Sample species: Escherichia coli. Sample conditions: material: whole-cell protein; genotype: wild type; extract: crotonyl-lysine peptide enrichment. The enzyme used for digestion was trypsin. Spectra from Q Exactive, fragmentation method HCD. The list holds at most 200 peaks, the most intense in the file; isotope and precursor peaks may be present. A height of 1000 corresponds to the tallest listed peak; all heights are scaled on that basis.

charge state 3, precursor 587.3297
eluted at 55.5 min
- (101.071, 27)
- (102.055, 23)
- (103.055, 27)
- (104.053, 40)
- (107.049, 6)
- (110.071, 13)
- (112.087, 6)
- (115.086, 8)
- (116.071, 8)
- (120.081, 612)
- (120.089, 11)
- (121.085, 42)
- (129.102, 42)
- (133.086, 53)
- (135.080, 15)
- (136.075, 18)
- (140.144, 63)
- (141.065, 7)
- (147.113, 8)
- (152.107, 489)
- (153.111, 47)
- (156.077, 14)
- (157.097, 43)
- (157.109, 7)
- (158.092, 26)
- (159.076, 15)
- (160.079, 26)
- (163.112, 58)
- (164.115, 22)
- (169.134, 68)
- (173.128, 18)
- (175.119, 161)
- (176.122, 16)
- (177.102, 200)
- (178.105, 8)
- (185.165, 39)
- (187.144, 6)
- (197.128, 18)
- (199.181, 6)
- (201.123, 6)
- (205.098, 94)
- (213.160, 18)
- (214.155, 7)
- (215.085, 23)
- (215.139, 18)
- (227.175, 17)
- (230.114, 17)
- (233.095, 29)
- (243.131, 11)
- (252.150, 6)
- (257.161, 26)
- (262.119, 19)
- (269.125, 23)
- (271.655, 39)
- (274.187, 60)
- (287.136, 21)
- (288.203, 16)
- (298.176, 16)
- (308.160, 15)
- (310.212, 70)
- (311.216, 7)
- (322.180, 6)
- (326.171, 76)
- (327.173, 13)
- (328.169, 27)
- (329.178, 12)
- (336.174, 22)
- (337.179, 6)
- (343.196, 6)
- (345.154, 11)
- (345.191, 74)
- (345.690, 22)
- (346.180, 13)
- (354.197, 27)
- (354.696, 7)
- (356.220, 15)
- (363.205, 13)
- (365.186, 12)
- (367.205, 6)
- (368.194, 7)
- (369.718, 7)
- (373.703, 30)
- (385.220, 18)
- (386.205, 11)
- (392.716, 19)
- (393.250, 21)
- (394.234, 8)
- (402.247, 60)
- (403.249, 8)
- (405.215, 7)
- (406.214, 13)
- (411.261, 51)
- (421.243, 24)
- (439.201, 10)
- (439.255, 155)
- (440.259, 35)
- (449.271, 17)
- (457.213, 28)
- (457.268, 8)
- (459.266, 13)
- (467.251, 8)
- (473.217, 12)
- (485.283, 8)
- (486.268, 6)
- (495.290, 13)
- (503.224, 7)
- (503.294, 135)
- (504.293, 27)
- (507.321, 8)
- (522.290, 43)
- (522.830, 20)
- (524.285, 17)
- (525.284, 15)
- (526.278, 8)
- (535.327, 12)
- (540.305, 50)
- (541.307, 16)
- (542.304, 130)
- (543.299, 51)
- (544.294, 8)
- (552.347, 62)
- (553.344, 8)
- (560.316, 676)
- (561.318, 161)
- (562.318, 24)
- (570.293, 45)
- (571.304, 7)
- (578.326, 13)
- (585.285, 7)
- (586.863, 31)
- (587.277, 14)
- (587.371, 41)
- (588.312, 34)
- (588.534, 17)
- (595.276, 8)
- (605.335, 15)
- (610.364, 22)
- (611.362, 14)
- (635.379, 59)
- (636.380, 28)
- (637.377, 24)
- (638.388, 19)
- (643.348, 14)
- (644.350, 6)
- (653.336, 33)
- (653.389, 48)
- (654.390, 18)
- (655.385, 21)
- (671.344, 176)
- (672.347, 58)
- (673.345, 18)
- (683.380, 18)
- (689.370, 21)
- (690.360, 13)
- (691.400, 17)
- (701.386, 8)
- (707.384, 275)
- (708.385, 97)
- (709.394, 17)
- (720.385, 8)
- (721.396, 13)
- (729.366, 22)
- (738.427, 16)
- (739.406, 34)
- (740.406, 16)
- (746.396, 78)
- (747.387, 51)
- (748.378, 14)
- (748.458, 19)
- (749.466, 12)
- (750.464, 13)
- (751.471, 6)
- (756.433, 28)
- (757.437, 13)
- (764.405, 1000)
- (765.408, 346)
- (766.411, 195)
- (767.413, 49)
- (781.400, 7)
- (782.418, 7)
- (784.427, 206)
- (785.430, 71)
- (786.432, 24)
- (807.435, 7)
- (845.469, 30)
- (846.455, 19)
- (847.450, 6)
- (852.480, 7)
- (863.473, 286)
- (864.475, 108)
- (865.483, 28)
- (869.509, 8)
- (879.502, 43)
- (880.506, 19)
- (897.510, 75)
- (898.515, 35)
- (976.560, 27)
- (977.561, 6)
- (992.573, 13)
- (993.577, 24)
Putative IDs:
1) MTLK(+68.03)ELLVGFGTQVR - confident
Elemental formula: C80H134N20O22S | Monoisotopic mass: 1758.9702 Da | Error: -1.7 ppm | Bond coverage: 13 of 14 | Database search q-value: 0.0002 | Precursor neutral mass: 1758.967 Da
Fragment assignments: immonium Q (101.071), immonium E (102.055), immonium M (104.053), immonium R-NH3 (112.087), immonium F (120.081), immonium F 13C (121.085), int(VG-CO) (129.102), int(GT-H2O) (141.065), int(VG) (157.097), y1-H2O (157.109), y1-NH3 (158.092), int(GT) (159.076), y1 (175.119), y1 13C (176.122), int(LV-CO) (185.165), int(TL-CO) (187.144), int(TL-H2O) (197.128), int(LL-CO) (199.181), a2 (205.098), int(LV) (213.160), b2-H2O (215.085), int(TL) (215.139), int(LL) (227.175), int(TQ) (230.114), b2 (233.095), y4²⁺ (252.150), y2-NH3 (257.161), int(GFG) (262.119), int(GTQ-H2O) (269.125), b4²⁺ (271.655), y2 (274.187), int(GTQ) (287.136), int(K(+68.03)E-CO) (298.176), int(K(+68.03)E-H2O) (308.160), int(LK(+68.03)) (310.212), int(LK(+68.03)) 13C (311.216), int(K(+68.03)E) (326.171), int(K(+68.03)E) 13C (327.173), b3-H2O (328.169), b5²⁺ (336.174), y6-H2O²⁺ (345.191), y6-H2O²⁺ 13C (345.690), b3 (346.180), y6²⁺ (354.197), y6²⁺ 13C (354.696), int(ELL) (356.220), y7-H2O²⁺ (373.703), y3-NH3 (385.220), int(GTQV) (386.205), b6²⁺ (392.716), int(TLK(+68.03)-H2O) (393.250), y3 (402.247), y3 13C (403.249), int(TLK(+68.03)) (411.261), int(LK(+68.03)E-H2O) (421.243), int(LK(+68.03)E) (439.255), int(LK(+68.03)E) 13C (440.259), y4-H2O (485.283), y4-NH3 (486.268), y4 (503.294), y4 13C (504.293), int(TLK(+68.03)E) (540.305), int(TLK(+68.03)E) 13C (541.307), b4 (542.304), y5 (560.316), y5 13C (561.318), y5 13C2 (562.318), a5 (643.348), a5 13C (644.350), b5-H2O (653.336), b5 (671.344), b5 13C (672.347), b5 13C2 (673.345), y6-H2O (689.370), y6-NH3 (690.360), y6 (707.384), y6 13C (708.385), y6 13C2 (709.394), y7-H2O (746.396), a6 (756.433), a6 13C (757.437), y7 (764.405), y7 13C (765.408), y7 13C2 (766.411), y7 13C3 (767.413), b6 (784.427), b6 13C (785.430), b6 13C2 (786.432), y8-H2O (845.469), y8-NH3 (846.455), y8 (863.473), y8 13C (864.475), y8 13C2 (865.483), b7-H2O (879.502), b7-H2O 13C (880.506), b7 (897.510), b7 13C (898.515), y9 (976.560), y9 13C (977.561)